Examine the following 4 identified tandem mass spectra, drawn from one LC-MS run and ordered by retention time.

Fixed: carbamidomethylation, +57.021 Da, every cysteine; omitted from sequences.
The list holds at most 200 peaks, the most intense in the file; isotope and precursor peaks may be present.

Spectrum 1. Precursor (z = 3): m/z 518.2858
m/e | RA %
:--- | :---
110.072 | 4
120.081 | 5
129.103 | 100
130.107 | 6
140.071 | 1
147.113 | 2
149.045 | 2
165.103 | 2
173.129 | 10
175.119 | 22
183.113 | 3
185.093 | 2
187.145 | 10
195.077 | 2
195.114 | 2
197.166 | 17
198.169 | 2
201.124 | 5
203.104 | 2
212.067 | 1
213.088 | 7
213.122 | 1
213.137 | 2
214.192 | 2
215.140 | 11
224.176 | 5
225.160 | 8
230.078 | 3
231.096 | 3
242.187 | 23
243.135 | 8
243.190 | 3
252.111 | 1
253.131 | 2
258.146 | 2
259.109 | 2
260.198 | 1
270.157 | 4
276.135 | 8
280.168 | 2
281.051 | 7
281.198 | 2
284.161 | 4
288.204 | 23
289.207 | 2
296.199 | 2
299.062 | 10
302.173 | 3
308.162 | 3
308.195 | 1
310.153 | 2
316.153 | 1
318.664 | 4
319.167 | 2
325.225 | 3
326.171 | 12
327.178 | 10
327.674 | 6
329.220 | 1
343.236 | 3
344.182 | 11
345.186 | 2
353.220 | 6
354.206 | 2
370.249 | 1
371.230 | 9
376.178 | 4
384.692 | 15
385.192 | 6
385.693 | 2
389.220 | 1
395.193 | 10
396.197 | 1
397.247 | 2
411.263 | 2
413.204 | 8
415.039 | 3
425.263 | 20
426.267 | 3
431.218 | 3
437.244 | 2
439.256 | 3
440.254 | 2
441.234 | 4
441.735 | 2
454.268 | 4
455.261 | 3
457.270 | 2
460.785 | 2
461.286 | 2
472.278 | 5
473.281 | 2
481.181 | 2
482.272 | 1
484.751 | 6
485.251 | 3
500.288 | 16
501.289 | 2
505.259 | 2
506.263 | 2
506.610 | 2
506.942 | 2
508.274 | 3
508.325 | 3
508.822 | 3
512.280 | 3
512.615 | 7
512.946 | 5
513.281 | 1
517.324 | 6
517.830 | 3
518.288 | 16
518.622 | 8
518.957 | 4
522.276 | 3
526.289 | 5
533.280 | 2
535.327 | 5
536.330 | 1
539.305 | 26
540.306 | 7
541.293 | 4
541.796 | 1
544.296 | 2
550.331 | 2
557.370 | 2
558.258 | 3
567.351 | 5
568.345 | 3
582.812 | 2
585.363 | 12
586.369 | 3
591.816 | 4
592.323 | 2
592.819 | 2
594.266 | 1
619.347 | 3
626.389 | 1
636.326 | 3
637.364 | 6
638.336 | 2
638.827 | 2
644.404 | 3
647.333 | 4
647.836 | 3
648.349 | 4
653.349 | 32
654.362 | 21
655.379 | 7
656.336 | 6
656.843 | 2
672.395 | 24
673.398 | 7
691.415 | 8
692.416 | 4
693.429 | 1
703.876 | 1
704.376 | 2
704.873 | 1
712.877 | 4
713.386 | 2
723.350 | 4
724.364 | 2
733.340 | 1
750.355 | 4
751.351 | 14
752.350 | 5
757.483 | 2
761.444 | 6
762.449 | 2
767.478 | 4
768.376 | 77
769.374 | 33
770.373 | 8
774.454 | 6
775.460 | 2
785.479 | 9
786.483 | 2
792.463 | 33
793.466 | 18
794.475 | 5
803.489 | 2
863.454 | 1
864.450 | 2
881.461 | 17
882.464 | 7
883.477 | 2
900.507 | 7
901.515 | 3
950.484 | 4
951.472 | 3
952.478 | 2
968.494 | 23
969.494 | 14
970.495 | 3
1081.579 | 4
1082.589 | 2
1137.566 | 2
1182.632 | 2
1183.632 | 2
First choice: KLETLSLN[+0.9840]NNHLR
Est. probability: 99%
What each peak is: 175.119 -> y1, 288.204 -> y2, 425.263 -> y3, 213.137 -> y3++, 539.305 -> y4, 270.157 -> y4++, 653.349 -> y5, 768.376 -> y6, 384.692 -> y6++, 881.461 -> y7, 441.234 -> y7++, 968.494 -> y8, 484.751 -> y8++, 1081.579 -> y9, 541.293 -> y9++, 1182.632 -> y10, 591.816 -> y10++, 656.336 -> y11++, 712.877 -> y12++, 242.187 -> b2, 371.230 -> b3, 472.278 -> b4, 585.363 -> b5, 672.395 -> b6, 785.479 -> b7, 900.507 -> b8, 522.276 -> y4-NH3, 636.326 -> y5-NH3, 318.664 -> y5-NH3++, 751.351 -> y6-NH3, 376.178 -> y6-NH3++, 950.484 -> y8-H2O, 951.472 -> y8-NH3, 582.812 -> y10-H2O++, 647.333 -> y11-H2O++, 703.876 -> y12-H2O++, 224.176 -> b2-H2O, 225.160 -> b2-NH3, 353.220 -> b3-H2O, 354.206 -> b3-NH3, 454.268 -> b4-H2O, 567.351 -> b5-H2O, 214.192 -> a2, 343.236 -> a3, 557.370 -> a5, 644.404 -> a6, 757.483 -> a7, 512.280 -> parent-H2O+++, 512.615 -> parent-NH3+++, 518.288 -> parent+++, 173.129 -> int LS-CO, 183.113 -> int LS-H2O, 187.145 -> int TL-CO, 201.124 -> int LS, 203.104 -> int ET-CO, 213.088 -> int ET-H2O, 215.140 -> int TL, 230.078 -> int N[+0.9840]N, 231.096 -> int ET, 243.135 -> int LE, 252.111 -> int NH, 284.161 -> int TLS-H2O, 302.173 -> int TLS, 316.153 -> int SLN[+0.9840], 326.171 -> int LET-H2O, 344.182 -> int LET, 431.218 -> int ETLS, 457.270 -> int LETL, 481.181 -> int N[+0.9840]NNH, 110.072 -> immonium H, 243.190 -> b2 iso1, 289.207 -> y2 iso1, 319.167 -> y5-NH3++ iso1, 345.186 -> int LET iso1, 385.192 -> y6++ iso1, 385.693 -> y6++ iso2, 426.267 -> y3 iso1, 441.735 -> y7++ iso1, 473.281 -> b4 iso1, 485.251 -> y8++ iso1, 512.946 -> parent-NH3+++ iso1, 513.281 -> parent-NH3+++ iso2, 518.622 -> parent+++ iso1, 518.957 -> parent+++ iso2, 540.306 -> y4 iso1, 541.796 -> y9++ iso1, 586.369 -> b5 iso1, 592.323 -> y10++ iso1, 592.819 -> y10++ iso2, 647.836 -> y11-H2O++ iso1, 656.843 -> y11++ iso1, 673.398 -> b6 iso1, 752.350 -> y6-NH3 iso1, 769.374 -> y6 iso1, 770.373 -> y6 iso2, 786.483 -> b7 iso1, 882.464 -> y7 iso1, 901.515 -> b8 iso1, 952.478 -> y8-NH3 iso1, 969.494 -> y8 iso1, 970.495 -> y8 iso2, 1082.589 -> y9 iso1, 1183.632 -> y10 iso1

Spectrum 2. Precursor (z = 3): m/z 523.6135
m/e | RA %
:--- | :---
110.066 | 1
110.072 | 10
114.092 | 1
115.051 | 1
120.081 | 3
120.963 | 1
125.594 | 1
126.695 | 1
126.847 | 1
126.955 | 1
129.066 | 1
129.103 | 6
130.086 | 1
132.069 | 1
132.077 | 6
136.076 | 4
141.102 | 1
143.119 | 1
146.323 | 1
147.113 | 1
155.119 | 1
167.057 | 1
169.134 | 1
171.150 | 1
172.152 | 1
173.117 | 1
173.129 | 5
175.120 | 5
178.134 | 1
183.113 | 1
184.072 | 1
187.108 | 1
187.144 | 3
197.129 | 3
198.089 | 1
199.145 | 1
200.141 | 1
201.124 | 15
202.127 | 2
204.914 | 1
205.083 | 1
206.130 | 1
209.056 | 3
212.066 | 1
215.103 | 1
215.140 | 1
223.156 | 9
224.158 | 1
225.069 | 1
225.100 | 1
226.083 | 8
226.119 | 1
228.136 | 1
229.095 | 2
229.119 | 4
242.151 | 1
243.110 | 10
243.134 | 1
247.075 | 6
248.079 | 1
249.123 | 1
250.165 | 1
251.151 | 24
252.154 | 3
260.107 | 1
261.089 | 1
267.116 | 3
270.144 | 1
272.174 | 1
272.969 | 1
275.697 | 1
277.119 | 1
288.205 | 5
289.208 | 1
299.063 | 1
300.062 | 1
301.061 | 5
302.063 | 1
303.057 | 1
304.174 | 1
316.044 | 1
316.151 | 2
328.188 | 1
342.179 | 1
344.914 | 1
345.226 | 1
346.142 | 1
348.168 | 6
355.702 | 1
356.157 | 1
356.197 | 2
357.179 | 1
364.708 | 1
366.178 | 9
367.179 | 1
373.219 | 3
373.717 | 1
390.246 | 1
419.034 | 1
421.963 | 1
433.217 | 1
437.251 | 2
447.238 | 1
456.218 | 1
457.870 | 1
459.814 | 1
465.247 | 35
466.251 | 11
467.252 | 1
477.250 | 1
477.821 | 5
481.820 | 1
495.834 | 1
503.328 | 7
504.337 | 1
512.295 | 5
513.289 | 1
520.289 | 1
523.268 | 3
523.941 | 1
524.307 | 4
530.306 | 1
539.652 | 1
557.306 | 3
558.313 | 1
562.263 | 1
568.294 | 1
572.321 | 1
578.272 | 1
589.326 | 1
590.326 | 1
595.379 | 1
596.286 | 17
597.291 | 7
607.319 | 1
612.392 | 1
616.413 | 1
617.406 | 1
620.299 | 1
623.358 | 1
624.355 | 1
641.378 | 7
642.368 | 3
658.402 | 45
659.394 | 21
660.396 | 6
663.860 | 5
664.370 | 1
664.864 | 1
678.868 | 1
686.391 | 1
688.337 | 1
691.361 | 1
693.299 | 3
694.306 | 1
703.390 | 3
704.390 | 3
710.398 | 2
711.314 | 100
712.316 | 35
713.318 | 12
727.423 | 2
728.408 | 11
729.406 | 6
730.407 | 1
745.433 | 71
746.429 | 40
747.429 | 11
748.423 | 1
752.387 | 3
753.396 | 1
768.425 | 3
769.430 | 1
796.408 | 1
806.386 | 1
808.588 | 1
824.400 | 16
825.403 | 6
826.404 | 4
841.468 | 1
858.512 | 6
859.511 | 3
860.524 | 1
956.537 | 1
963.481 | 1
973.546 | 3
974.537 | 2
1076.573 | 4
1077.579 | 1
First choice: HLDVMDLSKNQIR
Est. probability: 99%
What each peak is: 175.120 -> y1, 288.205 -> y2, 530.306 -> y4, 658.402 -> y5, 745.433 -> y6, 373.219 -> y6++, 858.512 -> y7, 973.546 -> y8, 251.151 -> b2, 366.178 -> b3, 465.247 -> b4, 596.286 -> b5, 711.314 -> b6, 824.400 -> b7, 456.218 -> b8++, 512.295 -> y4-H2O, 641.378 -> y5-NH3, 727.423 -> y6-H2O, 728.408 -> y6-NH3, 364.708 -> y6-NH3++, 348.168 -> b3-H2O, 447.238 -> b4-H2O, 578.272 -> b5-H2O, 693.299 -> b6-H2O, 806.386 -> b7-H2O, 223.156 -> a2, 437.251 -> a4, 568.294 -> a5, 796.408 -> a7, 173.129 -> int LS-CO, 183.113 -> int LS-H2O, 187.108 -> int DV-CO, 201.124 -> int LS, 215.103 -> int DV, 229.119 -> int LD, 242.151 -> int QI, 243.110 -> int NQ, 247.075 -> int MD, 316.151 -> int DLS, 328.188 -> int LDV, 346.142 -> int DVM, 110.072 -> immonium H, 202.127 -> int LS iso1, 224.158 -> a2 iso1, 248.079 -> int MD iso1, 252.154 -> b2 iso1, 289.208 -> y2 iso1, 367.179 -> b3 iso1, 373.717 -> y6++ iso1, 466.251 -> b4 iso1, 467.252 -> b4 iso2, 597.291 -> b5 iso1, 694.306 -> b6-H2O iso1, 712.316 -> b6 iso1, 713.318 -> b6 iso2, 729.406 -> y6-NH3 iso1, 730.407 -> y6-NH3 iso2, 825.403 -> b7 iso1, 826.404 -> b7 iso2, 859.511 -> y7 iso1

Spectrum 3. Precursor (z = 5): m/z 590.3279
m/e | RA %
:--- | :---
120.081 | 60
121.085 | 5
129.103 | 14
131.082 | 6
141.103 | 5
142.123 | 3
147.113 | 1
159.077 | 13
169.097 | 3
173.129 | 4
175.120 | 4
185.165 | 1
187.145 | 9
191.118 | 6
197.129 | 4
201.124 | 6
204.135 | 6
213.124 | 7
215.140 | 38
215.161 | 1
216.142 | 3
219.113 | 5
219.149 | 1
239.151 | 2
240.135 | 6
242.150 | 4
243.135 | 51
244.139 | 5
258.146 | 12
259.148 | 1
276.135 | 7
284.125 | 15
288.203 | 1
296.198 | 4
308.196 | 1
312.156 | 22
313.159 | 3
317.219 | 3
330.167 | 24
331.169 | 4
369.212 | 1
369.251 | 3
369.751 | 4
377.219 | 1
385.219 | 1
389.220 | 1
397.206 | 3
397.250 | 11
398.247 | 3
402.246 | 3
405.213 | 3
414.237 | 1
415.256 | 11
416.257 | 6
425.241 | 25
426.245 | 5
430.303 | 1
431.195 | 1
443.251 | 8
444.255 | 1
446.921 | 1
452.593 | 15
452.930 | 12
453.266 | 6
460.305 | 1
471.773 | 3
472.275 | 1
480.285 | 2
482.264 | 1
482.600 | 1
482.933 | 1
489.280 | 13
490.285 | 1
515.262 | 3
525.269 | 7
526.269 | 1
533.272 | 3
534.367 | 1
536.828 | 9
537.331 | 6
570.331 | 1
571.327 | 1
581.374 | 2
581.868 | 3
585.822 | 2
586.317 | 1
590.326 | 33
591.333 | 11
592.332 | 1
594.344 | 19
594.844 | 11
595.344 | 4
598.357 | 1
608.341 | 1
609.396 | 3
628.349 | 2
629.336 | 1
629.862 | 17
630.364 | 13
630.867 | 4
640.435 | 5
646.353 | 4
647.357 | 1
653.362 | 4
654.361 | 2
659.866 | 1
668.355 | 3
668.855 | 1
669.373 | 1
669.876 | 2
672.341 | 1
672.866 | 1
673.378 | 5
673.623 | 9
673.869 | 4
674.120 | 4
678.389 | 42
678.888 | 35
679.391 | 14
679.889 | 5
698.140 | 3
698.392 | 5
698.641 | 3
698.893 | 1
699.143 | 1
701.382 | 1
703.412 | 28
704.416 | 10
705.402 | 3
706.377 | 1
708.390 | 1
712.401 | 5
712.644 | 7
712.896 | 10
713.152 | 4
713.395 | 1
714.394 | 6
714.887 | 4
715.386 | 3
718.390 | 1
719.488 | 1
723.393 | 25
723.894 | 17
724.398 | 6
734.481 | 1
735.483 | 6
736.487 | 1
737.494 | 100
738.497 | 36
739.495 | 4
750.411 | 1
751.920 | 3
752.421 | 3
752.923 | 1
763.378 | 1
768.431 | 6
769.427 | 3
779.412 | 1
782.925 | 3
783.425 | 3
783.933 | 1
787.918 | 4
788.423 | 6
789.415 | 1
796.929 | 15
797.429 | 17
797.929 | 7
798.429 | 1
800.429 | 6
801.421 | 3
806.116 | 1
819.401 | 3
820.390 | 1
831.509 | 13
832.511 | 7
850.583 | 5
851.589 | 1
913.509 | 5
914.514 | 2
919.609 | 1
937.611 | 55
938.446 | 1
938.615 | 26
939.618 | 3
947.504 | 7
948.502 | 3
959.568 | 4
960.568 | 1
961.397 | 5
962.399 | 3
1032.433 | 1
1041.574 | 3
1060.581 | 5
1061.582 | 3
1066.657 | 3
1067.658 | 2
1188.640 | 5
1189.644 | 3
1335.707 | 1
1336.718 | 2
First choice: TGVFQLKDRGLTEFPADLQKLTSNLR
Est. probability: 99%
What each peak is: 175.120 -> y1, 288.203 -> y2, 402.246 -> y3, 489.280 -> y4, 703.412 -> y6, 831.509 -> y7, 959.568 -> y8, 480.285 -> y8++, 536.828 -> y9++, 594.344 -> y10++, 629.862 -> y11++, 678.389 -> y12++, 452.593 -> y12+++, 751.920 -> y13++, 159.077 -> b2, 258.146 -> b3, 405.213 -> b4, 533.272 -> b5, 646.353 -> b6, 723.393 -> b13++, 796.929 -> b14++, 706.377 -> b19+++, 385.219 -> y3-NH3, 471.773 -> y8-NH3++, 669.876 -> y12-NH3++, 240.135 -> b3-H2O, 515.262 -> b5-H2O, 628.349 -> b6-H2O, 629.336 -> b6-NH3, 714.394 -> b13-H2O++, 787.918 -> b14-H2O++, 788.423 -> b14-NH3++, 131.082 -> a2, 377.219 -> a4, 590.326 -> parent^5, 284.125 -> int PAD, 389.220 -> int FQL, 431.195 -> int FPAD, 525.269 -> int PADLQ, 653.362 -> int PADLQK, 120.081 -> immonium F, 121.085 -> immonium F iso1, 259.148 -> b3 iso1, 452.930 -> y12+++ iso1, 453.266 -> y12+++ iso2, 472.275 -> y8-NH3++ iso1, 490.285 -> y4 iso1, 526.269 -> int PADLQ iso1, 537.331 -> y9++ iso1, 594.844 -> y10++ iso1, 595.344 -> y10++ iso2, 630.364 -> y11++ iso1, 630.867 -> y11++ iso2, 647.357 -> b6 iso1, 654.361 -> int PADLQK iso1, 678.888 -> y12++ iso1, 679.391 -> y12++ iso2, 679.889 -> y12++ iso3, 704.416 -> y6 iso1, 723.894 -> b13++ iso1, 724.398 -> b13++ iso2, 752.421 -> y13++ iso1, 752.923 -> y13++ iso2, 797.429 -> b14++ iso1, 797.929 -> b14++ iso2, 798.429 -> b14++ iso3, 832.511 -> y7 iso1, 960.568 -> y8 iso1

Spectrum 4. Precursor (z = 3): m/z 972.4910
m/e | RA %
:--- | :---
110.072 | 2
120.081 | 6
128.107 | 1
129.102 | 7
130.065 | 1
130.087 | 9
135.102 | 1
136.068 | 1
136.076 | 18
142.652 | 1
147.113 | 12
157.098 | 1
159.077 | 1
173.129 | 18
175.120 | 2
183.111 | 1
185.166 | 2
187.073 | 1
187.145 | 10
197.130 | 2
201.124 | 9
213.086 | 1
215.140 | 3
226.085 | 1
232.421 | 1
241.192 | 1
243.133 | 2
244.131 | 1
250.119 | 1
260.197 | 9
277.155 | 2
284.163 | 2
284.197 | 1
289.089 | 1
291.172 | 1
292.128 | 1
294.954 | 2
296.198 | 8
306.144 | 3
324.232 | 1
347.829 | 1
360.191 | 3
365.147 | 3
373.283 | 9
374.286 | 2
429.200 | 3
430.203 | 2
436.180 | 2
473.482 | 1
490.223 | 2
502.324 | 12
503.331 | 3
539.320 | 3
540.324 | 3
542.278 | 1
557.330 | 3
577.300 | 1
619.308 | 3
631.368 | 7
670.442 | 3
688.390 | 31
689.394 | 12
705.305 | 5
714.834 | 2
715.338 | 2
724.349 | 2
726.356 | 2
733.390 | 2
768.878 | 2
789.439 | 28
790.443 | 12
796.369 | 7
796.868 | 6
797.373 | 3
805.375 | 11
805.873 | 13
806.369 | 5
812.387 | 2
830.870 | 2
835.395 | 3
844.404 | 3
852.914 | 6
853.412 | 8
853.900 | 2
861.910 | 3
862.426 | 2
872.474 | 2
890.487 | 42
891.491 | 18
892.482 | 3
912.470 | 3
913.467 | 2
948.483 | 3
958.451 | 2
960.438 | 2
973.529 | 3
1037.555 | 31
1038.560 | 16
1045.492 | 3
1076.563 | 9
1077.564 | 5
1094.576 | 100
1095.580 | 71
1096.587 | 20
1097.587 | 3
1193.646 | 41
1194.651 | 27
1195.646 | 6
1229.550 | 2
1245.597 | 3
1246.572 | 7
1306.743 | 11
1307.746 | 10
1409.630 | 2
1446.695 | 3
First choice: TVSGYQILHMDSNYLVGFTTGEELLK
Est. probability: 99%
What each peak is: 147.113 -> y1, 260.197 -> y2, 373.283 -> y3, 187.145 -> y3++, 502.324 -> y4, 631.368 -> y5, 688.390 -> y6, 789.439 -> y7, 890.487 -> y8, 1037.555 -> y9, 1094.576 -> y10, 1193.646 -> y11, 201.124 -> b2, 1245.597 -> b11, 805.375 -> b14++, 861.910 -> b15++, 129.102 -> y1-H2O, 130.087 -> y1-NH3, 872.474 -> y8-H2O, 1076.563 -> y10-H2O, 183.111 -> b2-H2O, 714.834 -> b13-H2O++, 796.369 -> b14-H2O++, 852.914 -> b15-H2O++, 173.129 -> a2, 157.098 -> int VG, 159.077 -> int TG, 187.073 -> int GE, 215.140 -> int EL-CO, 243.133 -> int EL, 244.131 -> int VSG, 277.155 -> int YL, 292.128 -> int YQ, 306.144 -> int GFT, 365.147 -> int SNY, 429.200 -> int GEEL, 110.072 -> immonium H, 120.081 -> immonium F, 136.076 -> immonium Y, 374.286 -> y3 iso1, 503.331 -> y4 iso1, 689.394 -> y6 iso1, 715.338 -> b13-H2O++ iso1, 790.443 -> y7 iso1, 796.868 -> b14-H2O++ iso1, 797.373 -> b14-H2O++ iso2, 805.873 -> b14++ iso1, 806.369 -> b14++ iso2, 853.412 -> b15-H2O++ iso1, 891.491 -> y8 iso1, 1038.560 -> y9 iso1, 1077.564 -> y10-H2O iso1, 1095.580 -> y10 iso1, 1096.587 -> y10 iso2, 1097.587 -> y10 iso3, 1194.651 -> y11 iso1, 1195.646 -> y11 iso2

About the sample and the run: The sample material stems from Homo sapiens. Enzyme used for proteolysis: trypsin. Fragmentation mode: HCD.